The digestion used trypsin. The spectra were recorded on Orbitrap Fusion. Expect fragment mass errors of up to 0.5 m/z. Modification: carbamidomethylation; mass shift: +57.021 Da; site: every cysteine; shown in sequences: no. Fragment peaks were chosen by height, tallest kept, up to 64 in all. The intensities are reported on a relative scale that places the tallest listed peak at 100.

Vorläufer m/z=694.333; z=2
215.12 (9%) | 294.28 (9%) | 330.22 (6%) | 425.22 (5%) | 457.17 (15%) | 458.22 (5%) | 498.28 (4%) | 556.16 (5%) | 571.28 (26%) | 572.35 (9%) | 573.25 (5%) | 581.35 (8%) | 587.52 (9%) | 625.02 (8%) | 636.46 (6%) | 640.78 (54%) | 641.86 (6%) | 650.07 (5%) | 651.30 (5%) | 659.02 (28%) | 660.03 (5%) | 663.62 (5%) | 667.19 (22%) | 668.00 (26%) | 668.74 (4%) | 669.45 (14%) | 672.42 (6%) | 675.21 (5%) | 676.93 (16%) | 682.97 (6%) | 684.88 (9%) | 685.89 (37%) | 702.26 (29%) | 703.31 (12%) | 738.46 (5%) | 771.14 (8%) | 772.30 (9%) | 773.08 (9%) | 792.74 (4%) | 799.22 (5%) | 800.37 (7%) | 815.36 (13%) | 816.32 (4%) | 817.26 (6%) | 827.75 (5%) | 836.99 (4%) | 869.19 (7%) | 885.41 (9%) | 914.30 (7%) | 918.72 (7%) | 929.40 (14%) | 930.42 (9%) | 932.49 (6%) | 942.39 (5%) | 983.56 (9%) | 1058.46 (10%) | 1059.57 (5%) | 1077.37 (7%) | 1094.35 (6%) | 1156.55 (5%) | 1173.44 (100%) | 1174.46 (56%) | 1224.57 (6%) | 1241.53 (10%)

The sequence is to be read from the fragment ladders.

The precursor appears at m/z 694.333 with charge 2+; its neutral mass is 1386.651 Da.

y-ion series, C-terminus onward, starting at 19.018 (water plus a proton):
y2 294.28: +275.26 = tentatively C(+57.02) + D, or F + K/Q, or K/Q + M(+15.99), order unknown
y3 457.17: +162.89 = Y
y4 571.28: +114.11 = N
y5 702.26: +130.98 = M
y6 815.36: +113.10 = L/I
y7 929.40: +114.04 = N
y8 1058.46: +129.06 = E
y9 1173.44: +114.98 = D
What is left from the last y ion to MH+: 214.22 = tentatively D + V, or L/I + T, order unknown

b-ion series, N-terminus onward, starting at 1.007 (a proton):
b2 215.12: +214.11 = tentatively D + V, or L/I + T, order unknown
b3 330.22: +115.10 = D
b5 573.25: +243.03 = tentatively D + K/Q, or E + N, or G + W, or R + S, order unknown
b7 817.26: +244.01 = tentatively D + E, or F + P, or L/I + M, or M(+15.99) + P, order unknown
b9 1094.35: +277.09 = tentatively N + Y, order unknown
b10 1241.53: +147.18 = F
What is left from the last b ion to MH+ less water: 128.12 = K/Q

Together the steps give <gap 214.11>DENLMNYF(K/Q), with each open stretch written as its mass. Leu and Ile weigh the same, so both are written L.

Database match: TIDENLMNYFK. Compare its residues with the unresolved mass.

- TI: calculated 214.132, observed 214.11
Peptide mass: 1386.649 Da (calculated).

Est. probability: 0.99
Peak annotations:
mz,ion
294.28,y2
457.17,y3
571.28,y4
702.26,y5
815.36,y6
929.40,y7
1058.46,y8
1173.44,y9
587.52,y9²⁺
215.12,b2
330.22,b3
573.25,b5
817.26,b7
1094.35,b9
1241.53,b10
1156.55,y9-NH3
556.16,b5-NH3
800.37,b7-NH3
914.30,b8-NH3
1077.37,b9-NH3
1224.57,b10-NH3
458.22,y3 isotope
572.35,y4 isotope
703.31,y5 isotope
816.32,y6 isotope
930.42,y7 isotope
1059.57,y8 isotope
1174.46,y9 isotope